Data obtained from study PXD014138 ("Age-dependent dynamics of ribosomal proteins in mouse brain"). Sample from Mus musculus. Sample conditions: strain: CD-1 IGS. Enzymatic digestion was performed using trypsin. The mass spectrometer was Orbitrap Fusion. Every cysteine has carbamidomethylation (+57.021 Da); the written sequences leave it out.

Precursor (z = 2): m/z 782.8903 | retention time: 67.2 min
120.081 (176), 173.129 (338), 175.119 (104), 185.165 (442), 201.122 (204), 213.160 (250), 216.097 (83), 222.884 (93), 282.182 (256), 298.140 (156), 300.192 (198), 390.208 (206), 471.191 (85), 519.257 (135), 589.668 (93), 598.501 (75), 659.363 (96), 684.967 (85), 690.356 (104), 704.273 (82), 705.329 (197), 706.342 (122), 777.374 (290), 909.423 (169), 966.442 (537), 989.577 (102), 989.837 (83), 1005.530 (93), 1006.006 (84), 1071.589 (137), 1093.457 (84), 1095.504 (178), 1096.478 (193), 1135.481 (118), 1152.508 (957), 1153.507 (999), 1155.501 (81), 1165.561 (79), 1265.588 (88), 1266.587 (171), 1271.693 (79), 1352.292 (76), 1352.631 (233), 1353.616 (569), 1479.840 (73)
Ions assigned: 175.12 = y1; 390.21 = y4; 519.26 = y5; 705.33 = y6; 909.42 = y8; 966.44 = y9; 1152.51 = y11; 1265.59 = y12; 1352.63 = y13; 213.16 = b2; 300.19 = b3; 1135.48 = y11-NH3; 282.18 = b3-H2O; 185.17 = a2; 173.13 = int. LS-CO; 201.12 = int. LS; 216.10 = int. GSA; 120.08 = immonium F; 1153.51 = y11 isotope
Interpretation: VLSIGEGGFWEGSAR
ID confidence: 99%
Modifications: none; Elemental formula: C70H105N19O22; Calculated mass: 1563.7682 Da; Error: -1.3 ppm; Share of listed intensity explained: 63%; Neutral mass: 1563.766 Da